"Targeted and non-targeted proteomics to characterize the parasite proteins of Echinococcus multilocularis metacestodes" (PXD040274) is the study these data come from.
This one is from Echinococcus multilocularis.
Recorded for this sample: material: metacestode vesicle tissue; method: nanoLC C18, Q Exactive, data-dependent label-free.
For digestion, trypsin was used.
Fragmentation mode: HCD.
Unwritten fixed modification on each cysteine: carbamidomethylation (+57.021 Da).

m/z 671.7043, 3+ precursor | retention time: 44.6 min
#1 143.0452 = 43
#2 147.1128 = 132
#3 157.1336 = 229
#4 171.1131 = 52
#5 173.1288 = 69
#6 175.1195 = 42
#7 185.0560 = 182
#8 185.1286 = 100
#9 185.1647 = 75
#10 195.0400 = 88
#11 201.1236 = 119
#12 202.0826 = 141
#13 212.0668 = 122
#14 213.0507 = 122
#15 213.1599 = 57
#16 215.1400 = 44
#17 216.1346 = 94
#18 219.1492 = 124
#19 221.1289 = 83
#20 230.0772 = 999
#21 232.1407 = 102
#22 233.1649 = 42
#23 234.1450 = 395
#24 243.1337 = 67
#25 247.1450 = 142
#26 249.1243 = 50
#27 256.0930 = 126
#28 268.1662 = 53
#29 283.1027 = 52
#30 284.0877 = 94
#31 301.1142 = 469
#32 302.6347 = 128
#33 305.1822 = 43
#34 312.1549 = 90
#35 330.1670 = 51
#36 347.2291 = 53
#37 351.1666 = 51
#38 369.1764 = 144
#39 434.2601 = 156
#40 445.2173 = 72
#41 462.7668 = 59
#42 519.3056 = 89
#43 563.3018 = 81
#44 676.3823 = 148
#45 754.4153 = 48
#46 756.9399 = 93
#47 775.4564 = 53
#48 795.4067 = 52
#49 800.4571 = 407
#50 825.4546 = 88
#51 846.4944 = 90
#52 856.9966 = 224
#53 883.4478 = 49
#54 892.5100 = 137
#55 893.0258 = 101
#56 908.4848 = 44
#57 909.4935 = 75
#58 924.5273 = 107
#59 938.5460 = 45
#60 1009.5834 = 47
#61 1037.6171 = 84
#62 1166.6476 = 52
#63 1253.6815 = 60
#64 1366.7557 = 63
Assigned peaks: 230.0772 [b2]; 301.1142 [b3]; 800.4571 [y15 2+]; 234.1450 [y2]; 157.1336 [internal-AL-CO]; 856.9966 [y16 2+]; 434.2601 [y4]; 676.3823 [y6]; 202.0826 [a2]; 892.5100 [y17 2+]; 147.1128 [y1]; 212.0668 [b2-H2O]; 213.0507 [b2-NH3]; 201.1236 [internal-LS]; 185.1286 [internal-AL]; 216.1346 [y2-H2O]; 284.0877 [b3-NH3]; 756.9399 [y14 2+]; 846.4944 [y8]; 312.1549 [internal-LES-H2O]; 563.3018 [y5]; 185.1647 [internal-IV-CO]; 445.2173 [internal-SNSR]; 173.1288 [internal-LS-CO]; 243.1337 [internal-LE]; 213.1599 [internal-IV]; 347.2291 [y3]; 775.4564 [y7]; 171.1131 [internal-VA]; 283.1027 [b3-H2O]; 330.1670 [internal-LES]; 215.1400 [internal-LE-CO]
Proposed sequence: DNALSNSRPIVAVLESISK, near certain, 99%
Formula: C86H149N25O30 | Error: +0.4 ppm | Intensity explained: 67% | From protein: Fimbrin (EmuJ_000786800, A0A068Y664) | Species: Echinococcus multilocularis | Stretches of unproven order: D1-N2, N6-V11